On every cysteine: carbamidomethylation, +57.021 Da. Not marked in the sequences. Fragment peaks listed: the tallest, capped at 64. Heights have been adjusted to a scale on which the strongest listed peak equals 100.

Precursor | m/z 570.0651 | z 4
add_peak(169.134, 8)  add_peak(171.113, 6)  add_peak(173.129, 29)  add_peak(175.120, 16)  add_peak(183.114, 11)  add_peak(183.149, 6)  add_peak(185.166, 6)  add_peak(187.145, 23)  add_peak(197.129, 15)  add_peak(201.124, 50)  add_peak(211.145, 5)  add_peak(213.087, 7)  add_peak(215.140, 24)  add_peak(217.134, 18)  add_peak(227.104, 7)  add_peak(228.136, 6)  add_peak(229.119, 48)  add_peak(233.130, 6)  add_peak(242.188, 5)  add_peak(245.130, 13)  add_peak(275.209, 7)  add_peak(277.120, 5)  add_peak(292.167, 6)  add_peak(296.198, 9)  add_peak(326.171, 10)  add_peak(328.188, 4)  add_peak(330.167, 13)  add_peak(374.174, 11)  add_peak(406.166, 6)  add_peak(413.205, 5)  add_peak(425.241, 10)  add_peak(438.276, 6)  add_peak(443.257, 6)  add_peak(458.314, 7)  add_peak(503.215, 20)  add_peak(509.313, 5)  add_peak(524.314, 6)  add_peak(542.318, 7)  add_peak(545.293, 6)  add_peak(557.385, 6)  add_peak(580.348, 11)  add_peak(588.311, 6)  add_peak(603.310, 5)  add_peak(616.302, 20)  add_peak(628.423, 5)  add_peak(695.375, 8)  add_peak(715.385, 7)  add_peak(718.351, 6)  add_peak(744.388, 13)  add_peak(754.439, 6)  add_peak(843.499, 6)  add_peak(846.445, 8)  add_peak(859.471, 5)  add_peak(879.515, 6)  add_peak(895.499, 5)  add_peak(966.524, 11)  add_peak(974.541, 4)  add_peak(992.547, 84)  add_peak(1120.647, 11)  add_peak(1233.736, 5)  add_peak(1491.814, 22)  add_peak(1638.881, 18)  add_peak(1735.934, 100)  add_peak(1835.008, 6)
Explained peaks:
275.209  y2 +KK
438.276  y3 +Y
509.313  y4 +A
580.348  y5 +A
695.375  y6 +D
895.499  y8 +SL
992.547  y9 +P
1120.647  y10 +K
1233.736  y11 +L
1491.814  y13 +EE
1638.881  y14 +F
1735.934  y15 +P
1835.008  y16 +V
215.140  b2 +LT
443.257  b4 +VE
542.318  b5 +V
974.541  y9-H2O
859.471  y15-H2O++
197.129  b2-H2O
296.198  b3-H2O
425.241  b4-H2O
524.314  b5-H2O
187.145  a2
173.129  int. TV-CO
183.114  int. TV-H2O
201.124  int. TV
217.134  int. PF-CO
229.119  int. VE
242.188  int. LK
245.130  int. PF
277.120  int. FE
292.167  int. YK
326.171  int. EVP
328.188  int. VEV
330.167  int. TVE
374.174  int. PFE
406.166  int. FEE
413.205  int. PSLD
503.215  int. PFEE
616.302  int. PFEEL
Suggested sequence: LTVEVPFEELKPSLDAAYKK
Estimated confidence: almost certain, 99%
Mods: none
Calculated monoisotopic mass: 2276.2304 Da
Error: +0.4 ppm
Matched intensity: 80%
Bonds covered: 14 of 19
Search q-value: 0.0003
Taxon: Streptomyces rimosus
Order taken from the database: L1-T2, V3-E4, S13-L14

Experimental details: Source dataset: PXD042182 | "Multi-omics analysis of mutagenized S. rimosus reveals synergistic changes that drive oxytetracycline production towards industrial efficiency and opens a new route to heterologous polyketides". Origin (species): Streptomyces rimosus subsp. rimosus. Conditions of this sample: material: cells. The proteins had been digested by trypsin. Tandem mass spectra were obtained on Q Exactive HF. Charge deconvolution was applied to those fragments whose charge was readable.